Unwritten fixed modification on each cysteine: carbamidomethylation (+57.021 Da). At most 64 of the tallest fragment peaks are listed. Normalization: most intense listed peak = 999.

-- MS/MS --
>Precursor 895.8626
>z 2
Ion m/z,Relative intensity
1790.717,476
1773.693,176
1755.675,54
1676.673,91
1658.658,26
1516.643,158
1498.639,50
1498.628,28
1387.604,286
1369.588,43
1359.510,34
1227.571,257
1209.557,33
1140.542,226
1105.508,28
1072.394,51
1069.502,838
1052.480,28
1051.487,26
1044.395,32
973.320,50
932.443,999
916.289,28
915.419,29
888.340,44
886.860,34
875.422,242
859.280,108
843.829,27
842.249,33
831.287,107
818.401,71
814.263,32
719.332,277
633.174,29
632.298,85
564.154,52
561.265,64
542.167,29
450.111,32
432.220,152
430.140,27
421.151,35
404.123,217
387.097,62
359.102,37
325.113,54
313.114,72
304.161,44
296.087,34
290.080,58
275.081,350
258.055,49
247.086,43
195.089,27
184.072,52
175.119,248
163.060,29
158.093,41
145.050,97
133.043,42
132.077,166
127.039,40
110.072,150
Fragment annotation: imm H 110.072, imm C(cam) 133.043, y1-NH3 158.093, y1 175.119, int HG 195.089, a2 247.086, b2-NH3 258.055, b2 275.081, int CE 290.080, y2 304.161, b3-NH3 387.097, b3 404.123, y3 432.220, int CEC 450.111, y4 561.265, b4 564.154, y5 632.298, b5-H2O 633.174, y6 719.332, y7 818.401, a7 831.287, b7-NH3 842.249, b7 859.280, y8 875.422, precursor-H2O++ 886.860, y9-NH3 915.419, y9 932.443, b9 973.320, a10 1044.395, y10-H2O 1051.487, y10-NH3 1052.480, y10 1069.502, b10 1072.394, y11 1140.542, y12-H2O 1209.557, y12 1227.571, b13 1359.510, y13-H2O 1369.588, y13 1387.604, y14-H2O 1498.639, y14 1516.643, y15-H2O 1658.658, y15 1676.673, precursor 1790.717
Candidates:
  NCECSAHGGVSAEQER, firm
Mods: only the fixed ones | Formula: C67H107N25O29S2 | Calculated monoisotopic mass: 1789.7108 Da | Mass error: -0.1 ppm | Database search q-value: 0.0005 | Observed mass: 1789.711 Da | Residues the ladder does not order: none

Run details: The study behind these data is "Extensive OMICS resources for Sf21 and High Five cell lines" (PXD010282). The study's record names Spodoptera frugiperda and Trichoplusia ni. Experimental condition: strain: Sf21; material: cells; extract: tryptic peptides, high pH reversed-phase prefractionated; method: MaxQuant Andromeda peak list, HCD FTMS. Proteins were subjected to digestion with trypsin. Fragments with a clear isotope pattern were recalculated as singly charged ions.